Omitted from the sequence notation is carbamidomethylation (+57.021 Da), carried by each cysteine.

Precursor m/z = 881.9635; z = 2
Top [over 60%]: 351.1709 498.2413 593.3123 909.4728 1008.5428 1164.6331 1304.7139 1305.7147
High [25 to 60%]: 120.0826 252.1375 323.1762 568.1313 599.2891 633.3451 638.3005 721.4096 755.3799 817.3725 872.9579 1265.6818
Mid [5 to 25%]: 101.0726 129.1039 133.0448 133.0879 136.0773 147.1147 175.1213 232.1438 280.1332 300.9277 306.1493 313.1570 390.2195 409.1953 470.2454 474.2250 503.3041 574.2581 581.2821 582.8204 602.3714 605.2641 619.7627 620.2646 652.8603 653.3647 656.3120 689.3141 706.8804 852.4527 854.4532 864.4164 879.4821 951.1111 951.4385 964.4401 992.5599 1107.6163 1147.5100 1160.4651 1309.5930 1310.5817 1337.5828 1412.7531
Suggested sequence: [Gln->pyro-Glu]-QPAAFTGVVGMKPTYGR (confidence 99%)
Molecular formula: C80H123N21O22S
Monoisotopic mass: 1761.8872 Da
Mass error: +14.3 ppm
Organism: Carnobacterium maltaromaticum
Neutral mass: 1761.912 Da
Order not fixed by the main ion series: Q1-A3, P13-Y15
Labelled peaks: 175.12: y1; 232.14: y2; 593.31: y5; 721.41: y6; 852.45: y7; 909.47: y8; 1008.54: y9; 1107.62: y10; 1164.63: y11; 582.82: y11^2+; 1265.68: y12; 633.35: y12^2+; 1412.75: y13; 706.88: y13^2+; 280.13: b3; 351.17: b4; 498.24: b5; 599.29: b6; 656.31: b7; 755.38: b8; 854.45: b9; 581.28: b6-H2O; 638.30: b7-H2O; 252.14: a3; 323.18: a4; 470.25: a5; 872.96: parent-H2O^2+; 306.15: internal FTG; 101.07: Imm-Q; 120.08: Imm-F; 136.08: Imm-Y
Probable co-eluting peptide: RSEMANQFNCVPSQINYVINTR, 3+, precursor 881.11. Ions: 503.30: y4; 602.37: y5; 689.31: b6; 817.37: b7; 879.48: y7; 964.44: b8; 992.56: y8; 1304.71: y11; 1337.58: b11

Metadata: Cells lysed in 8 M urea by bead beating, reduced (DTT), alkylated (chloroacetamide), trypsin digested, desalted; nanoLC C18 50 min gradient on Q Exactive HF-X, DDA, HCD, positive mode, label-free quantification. Protein cleavage by trypsin. Run on Q Exactive HF-X, fragmented with HCD.